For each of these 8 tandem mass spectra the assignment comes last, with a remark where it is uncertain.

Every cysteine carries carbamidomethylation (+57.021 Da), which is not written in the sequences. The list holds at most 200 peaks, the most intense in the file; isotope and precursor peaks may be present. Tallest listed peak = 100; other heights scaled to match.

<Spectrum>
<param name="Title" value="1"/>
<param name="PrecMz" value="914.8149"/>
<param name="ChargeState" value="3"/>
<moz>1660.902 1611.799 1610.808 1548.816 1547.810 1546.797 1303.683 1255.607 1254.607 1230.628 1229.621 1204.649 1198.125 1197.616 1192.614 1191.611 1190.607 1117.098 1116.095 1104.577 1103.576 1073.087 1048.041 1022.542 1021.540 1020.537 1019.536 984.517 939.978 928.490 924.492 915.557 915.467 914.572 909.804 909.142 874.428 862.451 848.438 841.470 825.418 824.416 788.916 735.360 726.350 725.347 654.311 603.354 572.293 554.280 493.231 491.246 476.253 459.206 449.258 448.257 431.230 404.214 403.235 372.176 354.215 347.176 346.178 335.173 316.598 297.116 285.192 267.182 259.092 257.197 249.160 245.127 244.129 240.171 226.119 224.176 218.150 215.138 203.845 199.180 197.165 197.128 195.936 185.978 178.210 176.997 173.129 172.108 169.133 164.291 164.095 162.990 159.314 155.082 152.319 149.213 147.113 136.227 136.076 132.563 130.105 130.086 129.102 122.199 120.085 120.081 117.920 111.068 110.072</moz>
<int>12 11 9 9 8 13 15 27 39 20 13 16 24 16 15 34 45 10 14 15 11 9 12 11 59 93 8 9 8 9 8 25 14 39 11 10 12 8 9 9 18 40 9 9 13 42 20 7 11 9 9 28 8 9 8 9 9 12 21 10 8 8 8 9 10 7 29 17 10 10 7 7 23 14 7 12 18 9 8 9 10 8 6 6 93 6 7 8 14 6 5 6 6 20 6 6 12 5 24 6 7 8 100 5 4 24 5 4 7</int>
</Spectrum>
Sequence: unassigned

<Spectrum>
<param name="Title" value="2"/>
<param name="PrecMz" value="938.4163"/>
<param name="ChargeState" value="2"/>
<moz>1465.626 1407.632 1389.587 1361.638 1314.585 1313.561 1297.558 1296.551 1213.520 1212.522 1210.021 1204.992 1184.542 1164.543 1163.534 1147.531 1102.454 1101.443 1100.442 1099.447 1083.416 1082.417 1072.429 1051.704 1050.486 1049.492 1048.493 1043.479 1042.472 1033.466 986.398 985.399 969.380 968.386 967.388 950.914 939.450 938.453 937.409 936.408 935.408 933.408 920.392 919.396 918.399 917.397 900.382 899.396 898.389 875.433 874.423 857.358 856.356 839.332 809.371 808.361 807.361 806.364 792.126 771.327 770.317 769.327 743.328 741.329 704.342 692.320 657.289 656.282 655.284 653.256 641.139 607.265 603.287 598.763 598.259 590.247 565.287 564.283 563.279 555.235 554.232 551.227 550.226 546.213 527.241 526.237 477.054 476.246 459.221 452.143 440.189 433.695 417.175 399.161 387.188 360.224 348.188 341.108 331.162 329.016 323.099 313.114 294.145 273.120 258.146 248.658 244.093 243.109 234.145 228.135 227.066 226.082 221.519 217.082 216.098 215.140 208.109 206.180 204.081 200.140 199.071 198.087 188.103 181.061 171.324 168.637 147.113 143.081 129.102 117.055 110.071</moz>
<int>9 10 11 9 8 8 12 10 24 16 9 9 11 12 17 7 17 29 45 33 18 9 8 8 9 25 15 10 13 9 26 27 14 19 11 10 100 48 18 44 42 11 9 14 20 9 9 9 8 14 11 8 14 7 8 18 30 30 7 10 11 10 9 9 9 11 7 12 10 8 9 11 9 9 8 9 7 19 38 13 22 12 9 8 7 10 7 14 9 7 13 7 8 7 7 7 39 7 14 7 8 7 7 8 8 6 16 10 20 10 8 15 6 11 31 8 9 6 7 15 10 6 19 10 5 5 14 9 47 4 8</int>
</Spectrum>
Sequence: no reliable match

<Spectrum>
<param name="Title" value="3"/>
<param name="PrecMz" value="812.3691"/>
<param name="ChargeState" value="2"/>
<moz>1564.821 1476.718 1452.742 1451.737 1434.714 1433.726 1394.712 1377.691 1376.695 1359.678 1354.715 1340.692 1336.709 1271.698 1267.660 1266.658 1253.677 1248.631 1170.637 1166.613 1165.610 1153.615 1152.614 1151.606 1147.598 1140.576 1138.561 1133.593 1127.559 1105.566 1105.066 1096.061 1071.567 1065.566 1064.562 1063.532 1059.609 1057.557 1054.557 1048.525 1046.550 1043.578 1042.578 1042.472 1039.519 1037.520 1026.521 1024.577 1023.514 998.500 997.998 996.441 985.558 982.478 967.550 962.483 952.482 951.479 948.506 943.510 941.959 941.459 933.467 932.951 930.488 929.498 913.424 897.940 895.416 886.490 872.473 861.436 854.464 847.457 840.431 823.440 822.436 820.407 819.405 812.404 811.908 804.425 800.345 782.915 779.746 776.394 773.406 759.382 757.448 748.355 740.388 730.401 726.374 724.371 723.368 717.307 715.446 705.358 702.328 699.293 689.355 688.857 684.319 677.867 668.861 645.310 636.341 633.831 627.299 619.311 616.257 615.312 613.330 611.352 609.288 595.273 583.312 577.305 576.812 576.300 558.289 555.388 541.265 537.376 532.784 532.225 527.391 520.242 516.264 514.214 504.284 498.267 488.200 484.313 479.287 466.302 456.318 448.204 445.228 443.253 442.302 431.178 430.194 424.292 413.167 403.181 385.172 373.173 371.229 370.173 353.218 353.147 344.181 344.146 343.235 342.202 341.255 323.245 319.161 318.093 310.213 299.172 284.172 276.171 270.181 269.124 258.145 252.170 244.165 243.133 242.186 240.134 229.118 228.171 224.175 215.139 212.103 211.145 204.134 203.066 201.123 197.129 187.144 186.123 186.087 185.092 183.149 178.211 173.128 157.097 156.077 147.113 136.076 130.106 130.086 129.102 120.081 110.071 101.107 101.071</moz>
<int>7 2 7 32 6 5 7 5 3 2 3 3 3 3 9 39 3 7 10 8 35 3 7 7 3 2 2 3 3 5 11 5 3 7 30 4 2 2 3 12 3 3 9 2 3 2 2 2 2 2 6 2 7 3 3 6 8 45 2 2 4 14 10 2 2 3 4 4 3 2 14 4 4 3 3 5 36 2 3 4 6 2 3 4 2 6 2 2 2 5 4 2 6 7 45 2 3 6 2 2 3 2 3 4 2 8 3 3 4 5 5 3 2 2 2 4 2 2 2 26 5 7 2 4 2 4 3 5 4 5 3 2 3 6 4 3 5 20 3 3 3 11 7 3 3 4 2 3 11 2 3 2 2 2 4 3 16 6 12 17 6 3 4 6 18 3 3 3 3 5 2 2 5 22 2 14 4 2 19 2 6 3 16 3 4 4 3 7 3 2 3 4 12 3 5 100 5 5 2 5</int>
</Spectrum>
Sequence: (+42.01)-SHDQYN(+0.98)IKFEN(+0.98)GK, 0.95
Precursor mass error: +1.5 ppm
Interpreted peaks: y1 (147.113); y2 (204.134); y3 (319.161); y4 (448.204); y5 (595.273); y6 (723.368); y8 (951.479); y1-H2O (129.102); y1-NH3 (130.086); y2-H2O (186.123); y4-H2O (430.194); y4-NH3 (431.178); y6-H2O (705.358); y8-H2O (933.467); int N(+0.98)IKF (504.284); int QYN(+0.98)I (520.242); imm. Q (101.071); imm. K (101.107); imm. H (110.071); imm. F (120.081); imm. Y (136.076); y1-H2O 13C (130.106); y6 13C (724.371); y8 13C (952.482)

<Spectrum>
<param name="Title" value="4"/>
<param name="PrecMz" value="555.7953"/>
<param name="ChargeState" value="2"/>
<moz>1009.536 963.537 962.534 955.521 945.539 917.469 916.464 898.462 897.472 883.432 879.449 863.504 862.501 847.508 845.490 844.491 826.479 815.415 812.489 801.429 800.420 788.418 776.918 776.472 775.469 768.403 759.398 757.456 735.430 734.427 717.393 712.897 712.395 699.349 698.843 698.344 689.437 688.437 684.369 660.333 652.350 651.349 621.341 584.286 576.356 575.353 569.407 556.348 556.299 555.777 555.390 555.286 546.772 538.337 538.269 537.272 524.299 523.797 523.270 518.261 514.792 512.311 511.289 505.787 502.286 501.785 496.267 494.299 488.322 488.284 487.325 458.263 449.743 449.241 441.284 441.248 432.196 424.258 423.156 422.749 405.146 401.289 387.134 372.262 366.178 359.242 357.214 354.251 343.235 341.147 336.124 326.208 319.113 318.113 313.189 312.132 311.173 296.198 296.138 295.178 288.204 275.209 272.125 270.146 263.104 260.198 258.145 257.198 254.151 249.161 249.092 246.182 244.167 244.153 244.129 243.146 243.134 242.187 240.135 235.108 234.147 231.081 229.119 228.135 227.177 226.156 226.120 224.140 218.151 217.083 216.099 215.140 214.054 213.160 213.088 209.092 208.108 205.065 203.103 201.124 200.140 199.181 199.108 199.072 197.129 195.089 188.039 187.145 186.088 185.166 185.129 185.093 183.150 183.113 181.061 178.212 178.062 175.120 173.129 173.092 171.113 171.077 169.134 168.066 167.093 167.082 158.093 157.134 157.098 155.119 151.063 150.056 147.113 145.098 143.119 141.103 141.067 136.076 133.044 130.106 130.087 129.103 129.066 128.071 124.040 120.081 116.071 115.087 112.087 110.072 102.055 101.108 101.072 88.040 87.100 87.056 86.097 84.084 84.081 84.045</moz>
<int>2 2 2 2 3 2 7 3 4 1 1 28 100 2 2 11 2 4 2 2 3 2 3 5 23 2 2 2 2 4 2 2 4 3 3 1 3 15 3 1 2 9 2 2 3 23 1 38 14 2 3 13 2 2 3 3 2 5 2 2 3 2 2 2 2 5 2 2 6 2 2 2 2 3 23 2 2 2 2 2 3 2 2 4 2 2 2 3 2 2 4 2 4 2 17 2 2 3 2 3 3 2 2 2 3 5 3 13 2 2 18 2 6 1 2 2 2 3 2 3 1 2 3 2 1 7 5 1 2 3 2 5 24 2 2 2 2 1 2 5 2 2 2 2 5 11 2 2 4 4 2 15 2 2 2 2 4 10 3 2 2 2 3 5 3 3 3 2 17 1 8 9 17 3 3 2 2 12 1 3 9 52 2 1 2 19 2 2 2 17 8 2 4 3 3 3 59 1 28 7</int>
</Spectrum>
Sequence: TM(+15.99)SSLSSLIR, 0.99
Precursor mass error: +0.9 ppm
Interpreted peaks: y1 (175.120); y2 (288.204); y3 (401.289); y4 (488.322); y5 (575.353); y6 (688.437); y7 (775.469); y8 (862.501); y9 (1009.536); b2 (249.092); b3 (336.124); b4 (423.156); y1-NH3 (158.093); y7-H2O (757.456); y8-H2O (844.491); y8-H2O²⁺ (422.749); y9-CH4SO (945.539); y9-H2O²⁺ (496.267); b2-CH4SO (185.093); b2-H2O (231.081); b3-CH4SO (272.125); b3-H2O (318.113); b4-H2O (405.146); b8-CH4SO (759.398); precursor-CH4SO²⁺ (523.797); imm. L/I (86.097); imm. R-NH3 (112.087); imm. L/I 13C (87.100); precursor-CH4SO²⁺ 13C (524.299); y5 13C (576.356); y6 13C (689.437); y7 13C (776.472); y8-H2O 13C (845.490); y8 13C (863.504)

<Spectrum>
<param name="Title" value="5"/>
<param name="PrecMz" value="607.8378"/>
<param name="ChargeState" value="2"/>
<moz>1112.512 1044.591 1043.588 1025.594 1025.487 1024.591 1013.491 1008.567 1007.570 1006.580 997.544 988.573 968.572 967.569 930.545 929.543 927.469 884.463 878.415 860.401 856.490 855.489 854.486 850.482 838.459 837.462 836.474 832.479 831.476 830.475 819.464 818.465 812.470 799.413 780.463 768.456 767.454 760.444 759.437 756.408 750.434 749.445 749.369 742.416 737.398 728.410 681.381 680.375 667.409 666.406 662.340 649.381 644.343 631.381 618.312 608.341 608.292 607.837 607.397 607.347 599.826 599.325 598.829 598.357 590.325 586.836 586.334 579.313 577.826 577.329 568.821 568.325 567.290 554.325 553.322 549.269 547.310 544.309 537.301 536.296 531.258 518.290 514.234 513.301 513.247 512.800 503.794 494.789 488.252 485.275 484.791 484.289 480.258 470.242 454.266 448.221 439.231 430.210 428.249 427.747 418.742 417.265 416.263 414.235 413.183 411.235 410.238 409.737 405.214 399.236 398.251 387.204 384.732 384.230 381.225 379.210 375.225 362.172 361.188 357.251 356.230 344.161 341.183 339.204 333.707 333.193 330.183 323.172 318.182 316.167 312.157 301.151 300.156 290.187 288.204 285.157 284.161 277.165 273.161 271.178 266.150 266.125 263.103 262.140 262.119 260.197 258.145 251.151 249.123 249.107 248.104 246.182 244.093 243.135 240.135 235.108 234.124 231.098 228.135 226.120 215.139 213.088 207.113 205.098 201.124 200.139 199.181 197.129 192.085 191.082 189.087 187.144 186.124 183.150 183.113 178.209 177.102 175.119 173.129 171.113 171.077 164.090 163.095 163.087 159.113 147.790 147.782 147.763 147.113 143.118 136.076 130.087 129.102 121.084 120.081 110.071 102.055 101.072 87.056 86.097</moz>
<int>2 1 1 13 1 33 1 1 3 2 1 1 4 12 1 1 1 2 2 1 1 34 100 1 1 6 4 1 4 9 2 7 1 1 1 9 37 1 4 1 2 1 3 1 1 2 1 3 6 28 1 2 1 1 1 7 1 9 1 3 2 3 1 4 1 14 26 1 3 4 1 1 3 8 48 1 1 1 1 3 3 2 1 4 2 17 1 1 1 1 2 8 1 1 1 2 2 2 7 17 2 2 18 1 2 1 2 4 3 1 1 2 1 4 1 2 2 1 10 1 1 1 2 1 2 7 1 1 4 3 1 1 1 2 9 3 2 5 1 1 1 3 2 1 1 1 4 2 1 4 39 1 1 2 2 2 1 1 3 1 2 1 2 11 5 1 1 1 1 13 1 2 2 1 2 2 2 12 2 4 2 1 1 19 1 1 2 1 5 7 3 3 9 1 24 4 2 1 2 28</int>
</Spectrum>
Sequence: (+42.01)-FGLSTLHQIR via the M+1 peak, 0.99
Interpreted peaks: y1 (175.119); y2 (288.204); y3 (416.263); y4 (553.322); y5 (666.406); y5²⁺ (333.707); y6 (767.454); y6²⁺ (384.230); y7 (854.486); y7²⁺ (427.747); y8 (967.569); y8²⁺ (484.289); y9 (1024.591); y9²⁺ (512.800); y2-NH3 (271.178); y3-H2O (398.251); y3-NH3 (399.236); y4-NH3 (536.296); y5-NH3 (649.381); y6-H2O (749.445); y6-NH3 (750.434); y6-H2O²⁺ (375.225); y7-H2O (836.474); y7-NH3 (837.462); y7-H2O²⁺ (418.742); y9-H2O (1006.580); y9-NH3 (1007.570); y9-H2O²⁺ (503.794); precursor-NH3²⁺ (598.829); precursor²⁺ (607.347); int GL-CO (143.118); int ST-H2O (171.077); int GL (171.113); int LS-CO (173.129); int LS-H2O (183.113); int TL-CO (187.144); int ST (189.087); int TL-H2O (197.129); int LS (201.124); int TL (215.139); int GLS-H2O (240.135); int LH (251.151); int GLS (258.145); int HQ (266.125); int LHQ (379.210); int STLH (439.231); int TLHQ (480.258); imm. L/I (86.097); imm. Q (101.072); imm. H (110.071); imm. F (120.081); imm. F 13C (121.084); y6²⁺ 13C (384.732); y3 13C (417.265); y7²⁺ 13C (428.249); y8²⁺ 13C (484.791); y9²⁺ 13C (513.301); y4-NH3 13C (537.301); y4 13C (554.325); precursor-NH3²⁺ 13C (599.325); precursor-NH3²⁺ 13C2 (599.826); y5 13C (667.409); y6 13C (768.456); y7-NH3 13C (838.459); y7 13C (855.489); y7 13C2 (856.490); y8 13C (968.572); y9-NH3 13C (1008.567); y9 13C (1025.594)

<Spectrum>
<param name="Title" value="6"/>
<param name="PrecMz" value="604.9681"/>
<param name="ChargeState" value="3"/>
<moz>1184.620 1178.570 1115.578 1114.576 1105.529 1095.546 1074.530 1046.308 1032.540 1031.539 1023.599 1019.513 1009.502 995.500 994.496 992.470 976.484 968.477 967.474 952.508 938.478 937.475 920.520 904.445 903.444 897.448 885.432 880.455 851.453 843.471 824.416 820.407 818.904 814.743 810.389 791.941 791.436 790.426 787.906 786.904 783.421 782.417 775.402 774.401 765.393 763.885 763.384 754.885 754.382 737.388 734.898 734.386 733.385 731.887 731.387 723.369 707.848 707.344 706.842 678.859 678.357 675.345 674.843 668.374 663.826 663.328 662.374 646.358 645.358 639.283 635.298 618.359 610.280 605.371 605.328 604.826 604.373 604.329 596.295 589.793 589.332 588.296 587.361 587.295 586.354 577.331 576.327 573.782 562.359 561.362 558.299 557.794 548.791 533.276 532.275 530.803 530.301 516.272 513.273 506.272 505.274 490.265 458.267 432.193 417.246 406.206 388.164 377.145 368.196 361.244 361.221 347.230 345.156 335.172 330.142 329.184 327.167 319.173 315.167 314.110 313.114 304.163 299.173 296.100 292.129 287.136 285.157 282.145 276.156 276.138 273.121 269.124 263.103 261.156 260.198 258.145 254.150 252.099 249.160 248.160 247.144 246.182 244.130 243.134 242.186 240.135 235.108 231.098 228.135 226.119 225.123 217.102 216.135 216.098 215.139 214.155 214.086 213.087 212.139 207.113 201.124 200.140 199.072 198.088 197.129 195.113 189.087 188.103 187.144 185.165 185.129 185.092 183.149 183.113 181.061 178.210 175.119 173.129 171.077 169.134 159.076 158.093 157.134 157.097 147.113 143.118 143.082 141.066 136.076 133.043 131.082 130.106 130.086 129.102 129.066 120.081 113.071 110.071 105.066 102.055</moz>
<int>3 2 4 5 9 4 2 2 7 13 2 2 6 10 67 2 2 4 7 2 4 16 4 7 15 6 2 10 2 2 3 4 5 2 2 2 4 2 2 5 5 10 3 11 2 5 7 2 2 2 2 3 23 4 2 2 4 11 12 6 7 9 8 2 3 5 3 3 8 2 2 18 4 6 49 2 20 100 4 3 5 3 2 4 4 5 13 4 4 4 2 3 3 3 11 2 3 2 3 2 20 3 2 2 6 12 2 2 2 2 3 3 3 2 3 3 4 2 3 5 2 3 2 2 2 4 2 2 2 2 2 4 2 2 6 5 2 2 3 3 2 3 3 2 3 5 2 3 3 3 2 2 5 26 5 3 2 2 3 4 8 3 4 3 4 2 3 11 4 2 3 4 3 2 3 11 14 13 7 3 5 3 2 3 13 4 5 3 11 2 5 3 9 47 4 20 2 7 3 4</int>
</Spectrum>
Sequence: ASQISFM(+15.99)KEEIDLER via the M+1 peak, 0.99
Interpreted peaks: y1 (175.119); y2 (304.163); y3 (417.246); y4 (532.275); y5 (645.358); y6 (774.401); y7 (903.444); y8 (1031.539); y8²⁺ (516.272); y9 (1178.570); y9²⁺ (589.793); y10²⁺ (663.328); y11²⁺ (706.842); y12²⁺ (763.384); b2 (159.076); b3 (287.136); y1-NH3 (158.093); y7-H2O (885.432); y9-CH4SO (1114.576); y9-CH4SO²⁺ (557.794); y11-CH4SO²⁺ (674.843); y12-CH4SO²⁺ (731.387); y12-H2O²⁺ (754.382); y13-NH3²⁺ (818.904); b2-H2O (141.066); b3-H2O (269.124); b14-H2O²⁺ (810.389); a2 (131.082); int SQI (329.184); imm. E (102.055); imm. F (120.081); y4 13C (533.276); y9-CH4SO²⁺ 13C (558.299); y5 13C (646.358); y10²⁺ 13C (663.826); y11-CH4SO²⁺ 13C (675.345); y11²⁺ 13C (707.344); y11²⁺ 13C2 (707.848); y12-CH4SO²⁺ 13C (731.887); y12-H2O²⁺ 13C (754.885); y12²⁺ 13C (763.885); y6 13C (775.402); y7 13C (904.445); y8 13C (1032.540); y9-CH4SO 13C (1115.578)

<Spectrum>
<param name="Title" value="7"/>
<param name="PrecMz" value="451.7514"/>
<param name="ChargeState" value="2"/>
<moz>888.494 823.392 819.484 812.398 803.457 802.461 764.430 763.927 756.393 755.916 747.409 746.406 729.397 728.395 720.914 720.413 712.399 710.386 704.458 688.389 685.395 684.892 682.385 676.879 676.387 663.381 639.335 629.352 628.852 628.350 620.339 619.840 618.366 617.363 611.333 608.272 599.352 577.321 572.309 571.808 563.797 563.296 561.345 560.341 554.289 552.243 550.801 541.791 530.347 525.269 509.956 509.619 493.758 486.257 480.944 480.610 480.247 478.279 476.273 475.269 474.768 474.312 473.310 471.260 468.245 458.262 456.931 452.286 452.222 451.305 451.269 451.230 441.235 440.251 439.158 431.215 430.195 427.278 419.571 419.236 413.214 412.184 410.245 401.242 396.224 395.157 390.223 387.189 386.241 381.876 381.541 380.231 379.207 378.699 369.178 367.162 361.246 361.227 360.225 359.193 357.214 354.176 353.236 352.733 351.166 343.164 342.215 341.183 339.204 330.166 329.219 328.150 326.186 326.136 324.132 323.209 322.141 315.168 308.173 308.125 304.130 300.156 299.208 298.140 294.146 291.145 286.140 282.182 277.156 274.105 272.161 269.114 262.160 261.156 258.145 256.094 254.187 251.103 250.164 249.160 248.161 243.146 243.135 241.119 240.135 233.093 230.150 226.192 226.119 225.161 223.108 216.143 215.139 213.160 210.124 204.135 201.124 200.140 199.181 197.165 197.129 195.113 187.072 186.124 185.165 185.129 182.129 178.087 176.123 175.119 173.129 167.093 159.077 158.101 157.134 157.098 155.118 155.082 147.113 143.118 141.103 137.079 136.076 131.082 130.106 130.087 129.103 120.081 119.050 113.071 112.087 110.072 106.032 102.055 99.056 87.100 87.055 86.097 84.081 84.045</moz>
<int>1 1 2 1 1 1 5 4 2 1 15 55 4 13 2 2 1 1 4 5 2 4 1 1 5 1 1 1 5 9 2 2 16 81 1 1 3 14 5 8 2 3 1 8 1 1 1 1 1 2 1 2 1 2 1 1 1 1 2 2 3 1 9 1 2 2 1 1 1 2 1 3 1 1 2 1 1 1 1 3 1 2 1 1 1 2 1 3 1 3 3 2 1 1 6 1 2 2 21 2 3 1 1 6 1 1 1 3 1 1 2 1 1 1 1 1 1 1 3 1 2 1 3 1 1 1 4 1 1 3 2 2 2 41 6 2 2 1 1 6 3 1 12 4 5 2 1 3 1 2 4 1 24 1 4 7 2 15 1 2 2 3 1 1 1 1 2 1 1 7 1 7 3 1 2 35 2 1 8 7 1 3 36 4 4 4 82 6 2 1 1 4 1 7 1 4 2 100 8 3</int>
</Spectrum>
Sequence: (+42.01)-LEGSLVGGK via the M+1 peak, 0.90
Interpreted peaks: y1 (147.113); y2 (204.135); y3 (261.156); y4 (360.225); y5 (473.310); y6 (560.341); y7 (617.363); y8 (746.406); y1-H2O (129.103); y1-NH3 (130.087); y2-H2O (186.124); y3-H2O (243.146); y4-H2O (342.215); y6-NH3²⁺ (272.161); y7-H2O (599.352); y8-H2O (728.395); int VG (157.098); int EG-CO (159.077); int SL-CO (173.129); int LV-CO (185.165); int EG (187.072); int SL (201.124); int LV (213.160); int GSL-H2O (240.135); int EGS-H2O (256.094); int GSL (258.145); int EGS (274.105); int GSLV (357.214); int EGSL (387.189); imm. E-H2O (84.045); imm. K-NH3 (84.081); imm. L/I (86.097); imm. E (102.055); imm. L/I 13C (87.100); y1-H2O 13C (130.106); int VG 13C (158.101); y3 13C (262.160); y4 13C (361.227); y5 13C (474.312); y6 13C (561.345); y7 13C (618.366); y8-H2O 13C (729.397); y8 13C (747.409)

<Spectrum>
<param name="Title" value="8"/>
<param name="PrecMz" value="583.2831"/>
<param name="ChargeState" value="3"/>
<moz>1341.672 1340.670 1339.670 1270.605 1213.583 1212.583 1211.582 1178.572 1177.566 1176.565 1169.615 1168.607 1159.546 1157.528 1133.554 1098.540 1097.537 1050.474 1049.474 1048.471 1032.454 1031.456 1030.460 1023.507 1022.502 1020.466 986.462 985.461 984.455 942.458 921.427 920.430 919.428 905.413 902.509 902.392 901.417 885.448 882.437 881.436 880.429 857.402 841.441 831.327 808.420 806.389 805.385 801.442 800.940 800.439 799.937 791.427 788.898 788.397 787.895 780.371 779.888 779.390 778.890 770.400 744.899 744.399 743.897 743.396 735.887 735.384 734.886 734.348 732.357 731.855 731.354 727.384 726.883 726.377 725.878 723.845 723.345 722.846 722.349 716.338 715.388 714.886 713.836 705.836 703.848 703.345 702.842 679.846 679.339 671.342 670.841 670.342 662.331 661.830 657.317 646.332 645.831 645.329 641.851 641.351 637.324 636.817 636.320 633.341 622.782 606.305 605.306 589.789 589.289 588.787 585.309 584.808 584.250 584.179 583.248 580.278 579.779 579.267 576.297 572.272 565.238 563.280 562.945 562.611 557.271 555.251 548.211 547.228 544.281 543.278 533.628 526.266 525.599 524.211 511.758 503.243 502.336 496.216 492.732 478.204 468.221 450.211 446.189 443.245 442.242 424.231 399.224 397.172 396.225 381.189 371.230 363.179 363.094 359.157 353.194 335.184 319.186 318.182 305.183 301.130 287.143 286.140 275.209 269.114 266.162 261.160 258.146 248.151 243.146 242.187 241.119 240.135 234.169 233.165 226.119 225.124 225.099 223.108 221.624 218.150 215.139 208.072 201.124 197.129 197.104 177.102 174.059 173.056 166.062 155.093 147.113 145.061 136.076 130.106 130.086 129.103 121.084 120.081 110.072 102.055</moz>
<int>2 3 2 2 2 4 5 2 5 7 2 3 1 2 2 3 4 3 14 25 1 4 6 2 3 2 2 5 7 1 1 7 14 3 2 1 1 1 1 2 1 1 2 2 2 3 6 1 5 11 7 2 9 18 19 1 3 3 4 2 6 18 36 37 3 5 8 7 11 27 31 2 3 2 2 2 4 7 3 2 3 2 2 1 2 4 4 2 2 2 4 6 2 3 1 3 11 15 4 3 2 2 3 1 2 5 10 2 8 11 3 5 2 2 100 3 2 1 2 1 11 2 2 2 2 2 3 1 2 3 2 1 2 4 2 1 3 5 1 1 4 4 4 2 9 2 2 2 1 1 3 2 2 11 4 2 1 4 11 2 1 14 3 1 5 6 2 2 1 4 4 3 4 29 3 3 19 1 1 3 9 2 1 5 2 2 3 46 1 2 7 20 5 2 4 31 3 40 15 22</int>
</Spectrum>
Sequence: (+42.01)-ELGDLKENAEYHSAK via the M+2 peak, 0.99
Interpreted peaks: y1 (147.113); y2 (218.150); y3 (305.183); y4 (442.242); y4²⁺ (221.624); y5 (605.306); y6 (734.348); y7 (805.385); y8 (919.428); y9 (1048.471); y10 (1176.565); y10²⁺ (588.787); y11²⁺ (645.329); y12²⁺ (702.842); y13²⁺ (731.354); y14²⁺ (787.895); y14³⁺ (525.599); y1-H2O (129.103); y1-NH3 (130.086); y2-NH3 (201.124); y4-H2O (424.231); y6-H2O (716.338); y8-H2O (901.417); y9-H2O (1030.460); y10-NH3 (1159.546); y10-H2O²⁺ (579.779); y10-NH3²⁺ (580.278); y11-H2O²⁺ (636.320); y13-H2O²⁺ (722.349); y13-NH3²⁺ (722.846); y14-H2O²⁺ (778.890); int LGD (286.140); int LKE (371.230); int LGDL (399.224); imm. E (102.055); imm. H (110.072); imm. Y (136.076); y1-H2O 13C (130.106); int LGD 13C (287.143); y4 13C (443.245); y10²⁺ 13C (589.289); y10²⁺ 13C2 (589.789); y5 13C (606.305); y11-H2O²⁺ 13C (636.817); y11-H2O²⁺ 13C2 (637.324); y11²⁺ 13C (645.831); y11²⁺ 13C2 (646.332); y12²⁺ 13C (703.345); y12²⁺ 13C2 (703.848); y13-NH3²⁺ 13C (723.345); y13-NH3²⁺ 13C2 (723.845); y13²⁺ 13C (731.855); y13²⁺ 13C2 (732.357); y14-H2O²⁺ 13C (779.390); y14-H2O²⁺ 13C2 (779.888); y14²⁺ 13C (788.397); y14²⁺ 13C2 (788.898); y7 13C (806.389); y8 13C (920.430); y8 13C2 (921.427); y9-H2O 13C (1031.456); y9-H2O 13C2 (1032.454); y9 13C (1049.474); y9 13C2 (1050.474); y10 13C (1177.566); y10 13C2 (1178.572)

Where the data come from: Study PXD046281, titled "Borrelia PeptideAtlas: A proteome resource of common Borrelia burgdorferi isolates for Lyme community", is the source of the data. The specimen is from Borreliella burgdorferi. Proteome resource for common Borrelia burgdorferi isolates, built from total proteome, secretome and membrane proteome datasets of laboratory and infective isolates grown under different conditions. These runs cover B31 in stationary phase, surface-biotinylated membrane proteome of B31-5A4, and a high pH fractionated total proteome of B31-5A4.